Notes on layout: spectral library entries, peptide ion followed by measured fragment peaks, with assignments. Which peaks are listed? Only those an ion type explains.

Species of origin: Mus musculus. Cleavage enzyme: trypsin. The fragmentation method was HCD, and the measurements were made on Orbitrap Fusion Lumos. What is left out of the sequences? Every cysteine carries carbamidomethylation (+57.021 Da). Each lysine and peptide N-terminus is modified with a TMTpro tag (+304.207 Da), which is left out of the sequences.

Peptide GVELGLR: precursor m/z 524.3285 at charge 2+
1. <p m="102.0549" h="96"/> immonium E
2. <p m="158.0925" h="241"/> y1-NH3
3. <p m="175.1191" h="999"/> y1
4. <p m="271.1767" h="125"/> y2-NH3
5. <p m="305.2152" h="148"/> intact tag
6. <p m="328.1981" h="175"/> y3-NH3
7. <p m="345.2248" h="822"/> y3
8. <p m="362.2359" h="116"/> b1
9. <p m="433.3106" h="131"/> a2
10. <p m="458.3090" h="258"/> y4
11. <p m="461.3050" h="388"/> b2
12. <p m="515.3242" h="120"/> parent-H2O++
13. <p m="590.3464" h="257"/> b3
14. <p m="675.4346" h="130"/> a4
15. <p m="703.4316" h="507"/> b4
16. <p m="760.4543" h="899"/> b5
17. <p m="845.5457" h="133"/> a6
18. <p m="873.5333" h="167"/> b6
Confidence: confident

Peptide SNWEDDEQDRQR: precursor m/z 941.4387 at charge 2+
1. <p m="303.1773" h="955"/> y2
2. <p m="392.2485" h="644"/> b1
3. <p m="459.2814" h="999"/> y3
4. <p m="506.2870" h="746"/> b2
5. <p m="831.4031" h="803"/> y6
6. <p m="936.4337" h="919"/> b5
Confidence: confident